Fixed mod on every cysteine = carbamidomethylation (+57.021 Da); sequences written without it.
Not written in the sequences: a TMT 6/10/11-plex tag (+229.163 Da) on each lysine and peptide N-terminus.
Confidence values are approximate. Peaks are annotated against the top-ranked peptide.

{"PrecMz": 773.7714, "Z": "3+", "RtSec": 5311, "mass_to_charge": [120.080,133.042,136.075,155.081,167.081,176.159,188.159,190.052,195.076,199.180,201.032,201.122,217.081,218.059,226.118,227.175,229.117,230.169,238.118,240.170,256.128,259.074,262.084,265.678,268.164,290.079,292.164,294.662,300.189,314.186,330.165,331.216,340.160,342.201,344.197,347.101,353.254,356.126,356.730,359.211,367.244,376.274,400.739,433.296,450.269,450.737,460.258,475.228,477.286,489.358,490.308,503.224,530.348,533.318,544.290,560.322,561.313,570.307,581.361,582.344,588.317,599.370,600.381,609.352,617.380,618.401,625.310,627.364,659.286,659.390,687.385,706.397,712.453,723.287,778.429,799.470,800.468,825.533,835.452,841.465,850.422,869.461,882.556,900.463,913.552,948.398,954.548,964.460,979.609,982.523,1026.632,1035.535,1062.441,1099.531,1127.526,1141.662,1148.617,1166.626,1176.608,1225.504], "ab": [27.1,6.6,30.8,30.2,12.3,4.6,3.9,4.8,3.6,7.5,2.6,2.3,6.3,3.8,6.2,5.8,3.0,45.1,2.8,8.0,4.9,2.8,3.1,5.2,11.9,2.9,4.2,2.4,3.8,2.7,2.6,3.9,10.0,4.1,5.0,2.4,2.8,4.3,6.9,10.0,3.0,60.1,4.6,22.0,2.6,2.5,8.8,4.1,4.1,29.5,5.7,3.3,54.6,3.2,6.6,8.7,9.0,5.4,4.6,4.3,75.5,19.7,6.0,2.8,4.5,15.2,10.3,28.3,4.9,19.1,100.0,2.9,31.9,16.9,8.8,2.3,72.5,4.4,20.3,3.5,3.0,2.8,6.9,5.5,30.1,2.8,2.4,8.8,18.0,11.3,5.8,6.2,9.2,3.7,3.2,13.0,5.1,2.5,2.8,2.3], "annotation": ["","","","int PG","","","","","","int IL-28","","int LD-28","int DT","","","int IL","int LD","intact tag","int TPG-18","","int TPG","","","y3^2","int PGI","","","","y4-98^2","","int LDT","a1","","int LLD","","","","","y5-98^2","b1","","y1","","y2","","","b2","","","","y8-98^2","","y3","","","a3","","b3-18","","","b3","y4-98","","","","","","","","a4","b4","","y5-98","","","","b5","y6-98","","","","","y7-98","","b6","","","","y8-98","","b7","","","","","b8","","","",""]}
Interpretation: ETQVILLDTPGIIS[Phospho]PGK
How sure: 99%
Other contenders: n/a
Precursor mass error: +0.8 ppm
Species: Homo sapiens
Neutral mass: 2318.292 Da

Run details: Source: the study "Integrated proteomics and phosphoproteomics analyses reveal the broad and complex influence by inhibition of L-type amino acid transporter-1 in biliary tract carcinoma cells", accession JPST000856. The specimen is from Homo sapiens. Conditions of this sample: strain: KKU-213; material: biliary tract cancer cells; extract: IMAC phosphopeptide enrichment. The protein sample was treated with trypsin for digestion. The experiment used Q Exactive as its mass spectrometer.